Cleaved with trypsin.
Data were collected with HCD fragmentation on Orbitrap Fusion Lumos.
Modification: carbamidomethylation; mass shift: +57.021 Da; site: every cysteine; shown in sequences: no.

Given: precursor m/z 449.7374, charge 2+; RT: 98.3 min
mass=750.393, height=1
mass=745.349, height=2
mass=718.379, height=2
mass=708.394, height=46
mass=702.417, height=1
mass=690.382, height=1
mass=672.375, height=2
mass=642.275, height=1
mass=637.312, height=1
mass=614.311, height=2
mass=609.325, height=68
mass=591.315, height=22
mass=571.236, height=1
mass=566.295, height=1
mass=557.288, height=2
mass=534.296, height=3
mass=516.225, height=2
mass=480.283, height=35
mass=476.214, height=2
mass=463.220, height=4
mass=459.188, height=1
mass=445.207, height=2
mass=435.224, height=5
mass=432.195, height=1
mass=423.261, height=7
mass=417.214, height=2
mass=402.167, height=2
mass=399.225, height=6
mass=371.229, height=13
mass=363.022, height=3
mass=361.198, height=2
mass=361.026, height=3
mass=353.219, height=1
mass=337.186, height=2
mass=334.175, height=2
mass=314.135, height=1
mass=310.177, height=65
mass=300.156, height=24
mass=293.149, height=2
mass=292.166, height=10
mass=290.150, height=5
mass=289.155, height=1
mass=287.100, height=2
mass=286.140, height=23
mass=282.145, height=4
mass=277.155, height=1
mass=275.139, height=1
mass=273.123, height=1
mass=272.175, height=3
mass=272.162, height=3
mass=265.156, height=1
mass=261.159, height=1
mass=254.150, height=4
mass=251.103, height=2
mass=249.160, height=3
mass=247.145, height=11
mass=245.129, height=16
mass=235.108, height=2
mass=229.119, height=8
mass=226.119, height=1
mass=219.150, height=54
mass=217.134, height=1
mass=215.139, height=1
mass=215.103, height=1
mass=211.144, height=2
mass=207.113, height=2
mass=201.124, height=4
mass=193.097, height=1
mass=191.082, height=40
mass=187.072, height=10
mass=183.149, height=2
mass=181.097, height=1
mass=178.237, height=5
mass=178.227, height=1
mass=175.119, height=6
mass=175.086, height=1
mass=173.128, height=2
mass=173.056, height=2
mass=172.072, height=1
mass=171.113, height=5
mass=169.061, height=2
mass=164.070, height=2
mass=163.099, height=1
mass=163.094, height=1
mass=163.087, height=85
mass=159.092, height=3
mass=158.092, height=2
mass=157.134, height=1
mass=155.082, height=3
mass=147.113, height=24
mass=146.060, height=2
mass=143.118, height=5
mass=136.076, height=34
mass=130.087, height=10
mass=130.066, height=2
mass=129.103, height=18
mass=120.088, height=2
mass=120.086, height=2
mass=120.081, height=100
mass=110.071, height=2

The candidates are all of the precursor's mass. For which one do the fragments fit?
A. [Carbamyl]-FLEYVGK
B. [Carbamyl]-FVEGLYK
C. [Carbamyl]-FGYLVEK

[Carbamyl]-FVEGLYK, labeled B.

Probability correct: 0.85
Matched peaks: Imm-F (120.081), a_1 (163.087), y_5 (609.325), y_2 (310.177), y_6 (708.394), b_1 (191.082), y_4 (480.283), Imm-Y (136.076), y_1 (147.113), EGL internal (300.156), VEG internal (286.140), y_5-H2O (591.315), y_1-H2O (129.103), EG internal (187.072), y_1-NH3 (130.087), y_2-H2O (292.166), VE internal (229.119), y_3 (423.261), VEGL internal (399.225), b_2 (290.150), GL-CO internal (143.118), GL internal (171.113), VE-CO internal (201.124), EGLY internal (463.220), EGL-H2O internal (282.145), LY-CO internal (249.160), EG-H2O internal (169.061), GLY internal (334.175), y_2-NH3 (293.149), b_4 (476.214), LY internal (277.155), y_6-H2O (690.382)